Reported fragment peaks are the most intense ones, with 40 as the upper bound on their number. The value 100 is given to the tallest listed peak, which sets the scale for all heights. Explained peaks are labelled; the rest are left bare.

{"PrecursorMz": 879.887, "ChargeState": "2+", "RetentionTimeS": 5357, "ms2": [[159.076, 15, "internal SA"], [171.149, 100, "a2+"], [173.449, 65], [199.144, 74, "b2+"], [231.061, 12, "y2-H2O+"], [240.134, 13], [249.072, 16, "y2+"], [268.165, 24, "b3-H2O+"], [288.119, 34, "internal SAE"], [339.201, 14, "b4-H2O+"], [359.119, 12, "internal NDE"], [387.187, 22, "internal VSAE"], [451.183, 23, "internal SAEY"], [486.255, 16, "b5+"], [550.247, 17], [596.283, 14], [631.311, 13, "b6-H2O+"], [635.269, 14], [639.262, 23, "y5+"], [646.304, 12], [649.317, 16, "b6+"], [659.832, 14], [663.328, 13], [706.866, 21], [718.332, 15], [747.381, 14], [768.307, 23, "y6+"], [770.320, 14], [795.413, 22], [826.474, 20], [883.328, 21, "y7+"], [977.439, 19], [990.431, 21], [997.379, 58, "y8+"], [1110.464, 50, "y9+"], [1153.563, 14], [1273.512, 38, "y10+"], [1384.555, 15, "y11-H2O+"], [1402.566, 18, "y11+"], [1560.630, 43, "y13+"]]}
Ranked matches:
* VVSAEYLNDEKFDDD: high
Theoretical neutral mass: 1757.7632 Da; Explained intensity: 68%; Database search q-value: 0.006; From protein: Glucan-binding YG repeat protein (ABID13_002364, A0ABV2FXG7); Position in protein: 312-326; Protein's organism: Enterocloster citroniae; Measured neutral mass: 1757.759 Da

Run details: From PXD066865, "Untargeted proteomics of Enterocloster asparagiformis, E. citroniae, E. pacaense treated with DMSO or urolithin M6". Experimental condition: material: cell lysate; treatment: vehicle (DMSO); time: 4 h. Proteins were digested with trypsin. Spectra from Orbitrap Fusion.